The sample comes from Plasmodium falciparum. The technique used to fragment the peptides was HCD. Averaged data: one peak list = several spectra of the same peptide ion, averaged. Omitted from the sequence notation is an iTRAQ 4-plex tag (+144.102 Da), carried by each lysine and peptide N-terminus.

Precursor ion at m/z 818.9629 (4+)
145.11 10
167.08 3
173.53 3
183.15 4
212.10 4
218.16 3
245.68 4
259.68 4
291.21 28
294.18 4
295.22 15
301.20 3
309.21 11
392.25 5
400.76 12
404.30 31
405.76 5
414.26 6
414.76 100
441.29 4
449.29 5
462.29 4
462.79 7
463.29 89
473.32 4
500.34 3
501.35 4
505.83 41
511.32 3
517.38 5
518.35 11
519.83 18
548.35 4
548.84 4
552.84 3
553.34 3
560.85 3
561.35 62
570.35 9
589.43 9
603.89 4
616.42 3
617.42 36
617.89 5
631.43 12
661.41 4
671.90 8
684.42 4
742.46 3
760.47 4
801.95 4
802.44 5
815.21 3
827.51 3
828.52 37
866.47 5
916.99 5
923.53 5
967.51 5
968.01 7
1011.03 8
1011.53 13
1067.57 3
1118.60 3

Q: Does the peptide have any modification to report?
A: None to report.

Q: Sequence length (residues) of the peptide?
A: 23 amino acid residues.

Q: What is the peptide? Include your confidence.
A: TKVPNPLTISTTEMEKFYENILK
Confidence: very high, 99%

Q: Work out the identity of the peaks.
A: 291.21 is y(1), 404.30 is y(2), 517.38 is y(3), 631.43 is y(4), 760.47 is y(5), 923.53 is y(6), 671.90 is y(8)++, 801.95 is y(10)++, 866.47 is y(11)++, 916.99 is y(12)++, 967.51 is y(13)++, 1011.03 is y(14)++, 1067.57 is y(15)++, 518.35 is b(2), 259.68 is b(2)++, 617.42 is b(3), 309.21 is b(3)++, 828.52 is b(5), 414.76 is b(5)++, 463.29 is b(6)++, 519.83 is b(7)++, 570.35 is b(8)++, 742.46 is y(5)-H2O, 500.34 is b(2)-H2O, 405.76 is b(5)-H2O++, 511.32 is b(7)-NH3++, 561.35 is b(8)-H2O++, 617.89 is b(9)-H2O++, 661.41 is b(10)-H2O++, 218.16 is a(1), 589.43 is a(3), 212.10 is internal PN, 145.11 is cleaved tag, 802.44 is y(10)++ iso1, 968.01 is y(13)++ iso1, 1011.53 is y(14)++ iso1